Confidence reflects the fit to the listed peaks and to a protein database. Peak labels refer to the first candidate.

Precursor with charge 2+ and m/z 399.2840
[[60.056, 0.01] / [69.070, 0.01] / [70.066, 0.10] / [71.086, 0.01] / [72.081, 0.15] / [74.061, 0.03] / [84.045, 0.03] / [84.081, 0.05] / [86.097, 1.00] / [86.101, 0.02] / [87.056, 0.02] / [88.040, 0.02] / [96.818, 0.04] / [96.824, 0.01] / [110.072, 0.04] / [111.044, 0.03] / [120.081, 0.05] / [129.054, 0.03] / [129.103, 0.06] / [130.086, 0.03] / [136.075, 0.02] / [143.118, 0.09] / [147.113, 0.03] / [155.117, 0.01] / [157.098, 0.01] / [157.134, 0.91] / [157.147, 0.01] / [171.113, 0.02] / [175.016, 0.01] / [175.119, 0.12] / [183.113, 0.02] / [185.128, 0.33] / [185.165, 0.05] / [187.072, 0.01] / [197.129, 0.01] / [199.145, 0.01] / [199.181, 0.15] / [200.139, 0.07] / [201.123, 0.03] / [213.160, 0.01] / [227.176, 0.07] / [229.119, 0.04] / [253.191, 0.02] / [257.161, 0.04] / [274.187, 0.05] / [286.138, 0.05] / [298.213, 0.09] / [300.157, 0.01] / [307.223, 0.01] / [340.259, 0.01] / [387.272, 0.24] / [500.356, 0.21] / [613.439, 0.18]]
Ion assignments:
imm. V 72.081
imm. L/I 86.097
a2+ 157.134
y1+ 175.119
b2+ 185.128
IV-CO internal 185.165
IL-CO internal 199.181
IV internal 213.160
IL internal 227.176
y2-NH3+ 257.161
y2+ 274.187
b3+ 298.213
y5++ 307.223
ILL internal 340.259
y3+ 387.272
y4+ 500.356
y5+ 613.439
Ranked matches:
1. AILLIVR, probability 95%
Precursor mass error: -0.0 ppm | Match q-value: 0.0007 | Species: Escherichia coli | Residues whose order the peaks leave open: A1-I2

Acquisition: The specimen is from Escherichia coli. Conditions of this sample: strain: K-12; material: cell pellet; medium: M9 minimal medium with glucose. Protease for the digest: trypsin. Instrument and fragmentation method: Q Exactive Plus, HCD.